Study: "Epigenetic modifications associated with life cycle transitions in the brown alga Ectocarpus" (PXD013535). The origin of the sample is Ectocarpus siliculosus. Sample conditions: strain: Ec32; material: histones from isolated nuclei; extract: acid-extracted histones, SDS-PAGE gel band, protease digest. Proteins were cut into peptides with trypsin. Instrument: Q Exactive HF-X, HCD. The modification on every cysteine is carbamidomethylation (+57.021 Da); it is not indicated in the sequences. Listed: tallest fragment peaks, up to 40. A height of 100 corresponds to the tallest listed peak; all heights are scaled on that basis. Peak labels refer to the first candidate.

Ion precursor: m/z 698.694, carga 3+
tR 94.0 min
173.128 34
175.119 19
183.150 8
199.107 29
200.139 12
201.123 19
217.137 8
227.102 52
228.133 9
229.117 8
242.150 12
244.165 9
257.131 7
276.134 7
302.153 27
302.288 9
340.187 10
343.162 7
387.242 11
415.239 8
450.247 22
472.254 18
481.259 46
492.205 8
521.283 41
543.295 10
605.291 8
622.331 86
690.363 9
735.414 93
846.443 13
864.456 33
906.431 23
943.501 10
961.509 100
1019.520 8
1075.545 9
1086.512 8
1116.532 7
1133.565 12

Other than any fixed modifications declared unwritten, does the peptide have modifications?
The answer is no.

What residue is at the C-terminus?
Residue: arginine (R).

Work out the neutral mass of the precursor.
The calculation (m/z − 1.00728) × 3 returns 2093.060 Da.

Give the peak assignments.
175.119 -> y1, 450.247 -> y3, 521.283 -> y4, 622.331 -> y5, 735.414 -> y6, 864.456 -> y7, 961.509 -> y8, 481.259 -> y8++, 1075.545 -> y9, 302.153 -> b3, 415.239 -> b4, 543.295 -> b5, 690.363 -> b6, 906.431 -> b8, 1019.520 -> b9, 1133.565 -> b10, 846.443 -> y7-H2O, 943.501 -> y8-H2O, 472.254 -> y8-H2O++, 1116.532 -> b10-NH3, 387.242 -> a4, 199.107 -> internal PE-CO, 200.139 -> internal LN-CO, 201.123 -> internal DL-CO, 227.102 -> internal PE, 228.133 -> internal LN, 229.117 -> internal DL, 242.150 -> internal IQ, 276.134 -> internal QF, 340.187 -> internal PEL, 343.162 -> internal DLN, 492.205 -> internal QFTD

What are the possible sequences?
LGMIQFTDLNPELTAFQR
Certainty: 99%